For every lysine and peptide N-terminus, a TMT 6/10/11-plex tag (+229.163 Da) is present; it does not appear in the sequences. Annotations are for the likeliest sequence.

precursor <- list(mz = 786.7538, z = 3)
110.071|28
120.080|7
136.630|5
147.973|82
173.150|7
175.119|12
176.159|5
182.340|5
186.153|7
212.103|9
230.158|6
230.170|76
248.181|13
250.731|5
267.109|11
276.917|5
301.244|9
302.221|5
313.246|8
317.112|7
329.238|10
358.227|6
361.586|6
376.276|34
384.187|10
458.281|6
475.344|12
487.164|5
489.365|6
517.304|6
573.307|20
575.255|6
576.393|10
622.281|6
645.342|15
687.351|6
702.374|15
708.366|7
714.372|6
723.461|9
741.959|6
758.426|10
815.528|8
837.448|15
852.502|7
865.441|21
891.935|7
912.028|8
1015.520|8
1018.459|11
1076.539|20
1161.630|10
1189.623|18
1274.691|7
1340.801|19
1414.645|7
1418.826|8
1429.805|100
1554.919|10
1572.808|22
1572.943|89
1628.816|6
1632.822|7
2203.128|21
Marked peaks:
y1 +K	376.28
y2 +V	475.34
y3 +T	576.39
y4 +F	723.46
y5 +E	852.50
y7 +KM	1340.80
y13^2+	1015.52
b1 +V	329.24
b2 +E	458.28
b3 +D	573.31
b4 +N	687.35
b7 +SED	1018.46
b11^2+	891.94
a1	301.24
immonium F	120.08
cleaved tag	230.17
First choice: VEDNSEDKMEFTVK
Reliability: 99%
Other contenders: none close
Modifications: only the fixed ones
Chemical formula: C94[13C]12H171N20[15N]3O34S
Monoisotopic mass: 2357.2393 Da
Error: +0.1 ppm
Matched intensity: 26%
Cleavages seen: 10 of 13
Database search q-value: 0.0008
Species: Canis lupus
Measured neutral mass: 2357.240 Da
Order not shown by the fragments: S5-D7, K8-M9

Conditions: Sample from Canis lupus familiaris. Sample details: strain: MDCK-II. The digestion used trypsin. Measured on Orbitrap Fusion Lumos.